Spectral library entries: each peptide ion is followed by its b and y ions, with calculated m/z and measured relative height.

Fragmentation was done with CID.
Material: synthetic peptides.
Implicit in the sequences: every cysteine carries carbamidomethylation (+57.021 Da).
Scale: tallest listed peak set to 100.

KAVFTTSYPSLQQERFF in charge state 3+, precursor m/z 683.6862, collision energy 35
299.208 | 1 [b3]
313.155 | 14 [y2]
363.682 | 2 [y5^2+]
427.711 | 6 [y6^2+]
446.276 | 2 [b4]
449.737 | 1 [b8^2+]
469.256 | 13 [y3]
484.253 | 7 [y7^2+]
498.263 | 2 [b9^2+]
527.769 | 1 [y8^2+]
541.779 | 3 [b10^2+]
547.324 | 3 [b5]
576.296 | 45 [y9^2+]
598.298 | 28 [y4]
648.372 | 5 [b6]
657.828 | 6 [y10^2+]
662.351 | 21 [b12^2+]
726.357 | 44 [y5]
735.404 | 5 [b7]
751.867 | 3 [y12^2+]
790.901 | 15 [b14^2+]
802.391 | 2 [y13^2+]
854.416 | 23 [y6]
868.952 | 81 [b15^2+]
875.925 | 2 [y14^2+]
898.467 | 30 [b8]
942.486 | 100 [b16^2+]
967.500 | 3 [y7]
1054.532 | 3 [y8]
1082.552 | 5 [b10]
1151.584 | 6 [y9]
1195.636 | 4 [b11]
1323.694 | 1 [b12]

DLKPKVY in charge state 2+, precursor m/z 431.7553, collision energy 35
182.081 | 19 [y1]
229.118 | 7 [b2]
281.150 | 10 [y2]
317.700 | 17 [y5^2+]
341.218 | 8 [b6^2+]
357.213 | 2 [b3]
374.242 | 100 [y6^2+]
409.245 | 8 [y3]
454.266 | 1 [b4]
506.297 | 66 [y4]
582.361 | 10 [b5]
634.392 | 28 [y5]
681.429 | 22 [b6]

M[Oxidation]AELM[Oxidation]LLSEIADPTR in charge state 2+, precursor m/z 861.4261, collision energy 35
276.167 | 2 [y2]
348.122 | 8 [b3]
373.219 | 100 [y3]
461.206 | 4 [b4]
488.246 | 63 [y4]
559.283 | 44 [y5]
608.242 | 10 [b5]
672.367 | 34 [y6]
687.869 | 2 [y12^2+]
721.326 | 19 [b6]
752.390 | 1 [y13^2+]
801.410 | 24 [y7]
834.410 | 46 [b7]
888.442 | 82 [y8]
921.442 | 10 [b8]
1001.526 | 34 [y9]
1050.485 | 18 [b9]
1114.610 | 24 [y10]
1163.569 | 37 [b10]
1234.606 | 53 [b11]
1261.646 | 22 [y11]
1349.633 | 62 [b12]
1374.730 | 16 [y12]
1503.772 | 5 [y13]
1547.733 | 3 [b14]

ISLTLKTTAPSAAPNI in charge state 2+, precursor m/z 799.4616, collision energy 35
343.198 | 41 [y3]
414.235 | 12 [y4]
415.255 | 4 [b4]
528.339 | 4 [b5]
628.366 | 1 [b13^2+]
656.434 | 4 [b6]
669.357 | 100 [y7]
676.893 | 1 [b14^2+]
699.404 | 2 [y14^2+]
733.914 | 6 [b15^2+]
740.394 | 21 [y8]
757.482 | 4 [b7]
841.441 | 5 [y9]
858.529 | 18 [b8]
929.567 | 90 [b9]
942.489 | 9 [y10]
1026.619 | 2 [b10]
1070.584 | 8 [y11]
1113.651 | 3 [b11]
1183.668 | 2 [y12]
1184.688 | 21 [b12]
1255.726 | 88 [b13]
1284.716 | 1 [y13]

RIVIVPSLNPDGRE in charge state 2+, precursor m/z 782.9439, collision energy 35
361.183 | 48 [y3]
369.261 | 1 [b3]
482.345 | 4 [b4]
492.741 | 1 [y9^2+]
542.275 | 2 [y10^2+]
573.263 | 5 [y5]
581.413 | 14 [b5]
598.817 | 2 [y11^2+]
631.367 | 1 [b12^2+]
648.351 | 1 [y12^2+]
678.466 | 2 [b6]
687.306 | 3 [y6]
709.417 | 17 [b13^2+]
765.498 | 13 [b7]
800.390 | 2 [y7]
878.582 | 6 [b8]
887.422 | 4 [y8]
984.474 | 17 [y9]
992.625 | 20 [b9]
1083.543 | 5 [y10]
1089.678 | 1 [b10]
1196.627 | 4 [y11]
1204.705 | 100 [b11]
1261.726 | 2 [b12]
1295.695 | 5 [y12]
1408.779 | 8 [y13]

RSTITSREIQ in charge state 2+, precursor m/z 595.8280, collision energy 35
244.140 | 7 [b2]
345.188 | 2 [b3]
401.730 | 23 [b7^2+]
458.272 | 23 [b4]
466.251 | 93 [b8^2+]
474.261 | 5 [y8^2+]
517.777 | 5 [y9^2+]
522.793 | 100 [b9^2+]
545.304 | 7 [y4]
559.320 | 12 [b5]
632.336 | 7 [y5]
646.352 | 7 [b6]
733.384 | 12 [y6]
802.453 | 5 [b7]
846.468 | 12 [y7]
947.516 | 19 [y8]
1034.548 | 28 [y9]
1044.580 | 16 [b9]

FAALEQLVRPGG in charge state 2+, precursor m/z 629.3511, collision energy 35
219.113 | 2 [b2]
230.114 | 34 [y3]
290.150 | 4 [b3]
299.687 | 1 [y6^2+]
363.716 | 1 [y7^2+]
386.215 | 52 [y4]
403.234 | 5 [b4]
428.238 | 2 [y8^2+]
485.283 | 27 [y5]
514.798 | 34 [b9^2+]
520.298 | 5 [y10^2+]
532.277 | 10 [b5]
555.817 | 17 [y11^2+]
563.324 | 11 [b10^2+]
591.835 | 50 [b11^2+]
598.367 | 27 [y6]
660.335 | 6 [b6]
726.426 | 13 [y7]
773.419 | 13 [b7]
855.468 | 18 [y8]
872.488 | 41 [b8]
968.552 | 5 [y9]
1028.589 | 100 [b9]
1039.589 | 4 [y10]

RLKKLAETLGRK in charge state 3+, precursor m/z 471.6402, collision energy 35
263.695 | 32 [b4^2+]
287.687 | 11 [y5^2+]
320.237 | 37 [b5^2+]
355.755 | 74 [b6^2+]
360.235 | 37 [y3]
387.727 | 21 [y7^2+]
398.287 | 32 [b3]
420.277 | 100 [b7^2+]
444.269 | 63 [y8^2+]
508.317 | 11 [y9^2+]
526.382 | 32 [b4]
527.343 | 53 [b9^2+]
555.853 | 11 [b10^2+]
574.367 | 68 [y5]
628.906 | 11 [y11^2+]
633.904 | 42 [b11^2+]
639.466 | 16 [b5]
703.410 | 37 [y6]
774.447 | 26 [y7]
839.546 | 5 [b7]
887.531 | 5 [y8]

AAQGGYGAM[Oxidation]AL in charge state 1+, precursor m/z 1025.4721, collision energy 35
350.174 | 3 [y3]
421.212 | 1 [y4]
478.233 | 8 [y5]
548.246 | 14 [b6]
605.268 | 5 [b7]
641.296 | 24 [y6]
676.305 | 24 [b8]
698.318 | 18 [y7]
755.339 | 53 [y8]
823.340 | 60 [b9]
883.398 | 50 [y9]
894.377 | 100 [b10]
954.435 | 2 [y10]